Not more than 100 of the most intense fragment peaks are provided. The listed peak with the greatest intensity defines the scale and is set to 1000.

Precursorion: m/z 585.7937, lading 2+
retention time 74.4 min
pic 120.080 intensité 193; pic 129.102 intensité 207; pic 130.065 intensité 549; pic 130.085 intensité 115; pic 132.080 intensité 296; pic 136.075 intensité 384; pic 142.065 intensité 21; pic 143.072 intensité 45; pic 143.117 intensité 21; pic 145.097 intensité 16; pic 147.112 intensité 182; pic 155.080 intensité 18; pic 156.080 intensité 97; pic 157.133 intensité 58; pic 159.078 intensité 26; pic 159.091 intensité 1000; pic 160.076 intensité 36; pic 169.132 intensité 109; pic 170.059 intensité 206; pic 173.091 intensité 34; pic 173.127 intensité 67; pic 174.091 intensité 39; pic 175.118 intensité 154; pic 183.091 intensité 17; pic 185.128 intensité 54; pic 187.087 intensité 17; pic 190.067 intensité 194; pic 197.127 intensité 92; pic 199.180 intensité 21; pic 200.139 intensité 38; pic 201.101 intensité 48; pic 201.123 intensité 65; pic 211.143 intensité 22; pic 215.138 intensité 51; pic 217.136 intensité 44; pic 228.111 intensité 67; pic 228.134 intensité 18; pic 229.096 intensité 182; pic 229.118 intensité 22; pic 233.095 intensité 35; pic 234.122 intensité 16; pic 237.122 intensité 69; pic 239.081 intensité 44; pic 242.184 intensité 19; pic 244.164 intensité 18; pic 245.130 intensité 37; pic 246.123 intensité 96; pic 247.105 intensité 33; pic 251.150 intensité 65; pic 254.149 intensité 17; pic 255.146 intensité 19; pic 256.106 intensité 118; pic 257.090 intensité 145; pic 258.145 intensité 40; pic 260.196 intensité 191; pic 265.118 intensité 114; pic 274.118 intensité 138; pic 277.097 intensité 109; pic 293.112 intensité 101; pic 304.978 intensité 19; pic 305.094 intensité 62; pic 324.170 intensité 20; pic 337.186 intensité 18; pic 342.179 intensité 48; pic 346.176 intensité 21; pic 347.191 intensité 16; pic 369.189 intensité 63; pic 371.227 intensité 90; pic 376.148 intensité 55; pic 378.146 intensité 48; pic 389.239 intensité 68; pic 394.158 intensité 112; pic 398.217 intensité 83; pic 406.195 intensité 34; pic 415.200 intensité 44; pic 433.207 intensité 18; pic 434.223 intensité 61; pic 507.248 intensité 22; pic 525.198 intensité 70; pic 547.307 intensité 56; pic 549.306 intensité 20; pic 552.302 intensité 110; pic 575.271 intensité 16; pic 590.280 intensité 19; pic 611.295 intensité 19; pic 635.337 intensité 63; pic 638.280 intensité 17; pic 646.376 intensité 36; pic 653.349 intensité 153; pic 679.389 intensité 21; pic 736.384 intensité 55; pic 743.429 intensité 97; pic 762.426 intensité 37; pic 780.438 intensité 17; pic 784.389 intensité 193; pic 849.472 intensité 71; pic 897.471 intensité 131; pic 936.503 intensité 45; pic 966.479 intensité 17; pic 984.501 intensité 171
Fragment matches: y1 +K = 147.112; y2 +L = 260.196; y3 +E = 389.239; y4 +Y = 552.302; y5 +T = 653.349; y6 +M = 784.389; y7 +I = 897.471; y8 +S = 984.501; b2 +WS = 274.118; y1-H2O = 129.102; y1-NH3 = 130.085; y2-H2O = 242.184; y3-H2O = 371.227; y5-H2O = 635.337; b2-H2O = 256.106; b3-H2O = 369.189; a2 = 246.123; int(IMT) = 346.176; int(TYE-H2O) = 376.148; int(TYE) = 394.158; int(YEL) = 406.195; int(SIMT) = 433.207; int(MTYE) = 525.198; immonium Y = 136.075; immonium W = 159.091
Interpretation: WSIMTYELK
Confidence: 0.99
Modifications: none; Elemental formula: C55H83N11O15S; Measured neutral mass: 1169.573 Da; Residues the ladder does not order: none

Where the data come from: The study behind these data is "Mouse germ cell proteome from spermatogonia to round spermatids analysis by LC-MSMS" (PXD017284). Taxon: Mus musculus. Digestion of the proteins employed trypsin. MS/MS on Q Exactive HF, fragmentation by HCD.